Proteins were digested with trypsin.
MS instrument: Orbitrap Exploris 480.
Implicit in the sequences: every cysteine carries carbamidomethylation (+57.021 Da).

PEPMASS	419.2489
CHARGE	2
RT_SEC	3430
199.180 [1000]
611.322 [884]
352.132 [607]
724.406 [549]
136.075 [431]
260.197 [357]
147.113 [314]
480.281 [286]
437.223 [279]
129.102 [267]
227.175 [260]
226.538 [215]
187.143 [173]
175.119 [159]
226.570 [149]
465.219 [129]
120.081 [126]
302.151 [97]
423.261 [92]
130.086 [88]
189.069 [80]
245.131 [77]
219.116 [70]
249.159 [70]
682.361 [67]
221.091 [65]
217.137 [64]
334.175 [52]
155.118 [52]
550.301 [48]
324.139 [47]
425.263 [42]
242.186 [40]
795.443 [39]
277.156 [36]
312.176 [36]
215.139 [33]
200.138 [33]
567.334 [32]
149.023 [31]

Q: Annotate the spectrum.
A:
- 147.113: y1+
- 260.197: y2+
- 423.261: y3+
- 480.281: y4+
- 611.322: y5+
- 724.406: y6+
- 227.175: b2+
- 129.102: y1-H2O+
- 130.086: y1-NH3+
- 242.186: y2-H2O+
- 199.180: a2+
- 189.069: MG internal
- 217.137: LM-CO internal
- 221.091: GY internal
- 245.131: LM internal
- 249.159: YI-CO internal
- 277.156: YI internal
- 302.151: LMG internal
- 334.175: GYI internal
- 352.132: MGY internal
- 465.219: LMGY internal
- 136.075: Imm-Y

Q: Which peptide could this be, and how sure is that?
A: ILMGYIK [99%]

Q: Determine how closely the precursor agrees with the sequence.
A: Calculated m/z: 419.2488; error: +0.3 ppm.

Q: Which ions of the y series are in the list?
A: y1, y2, y3, y4, y5 and y6.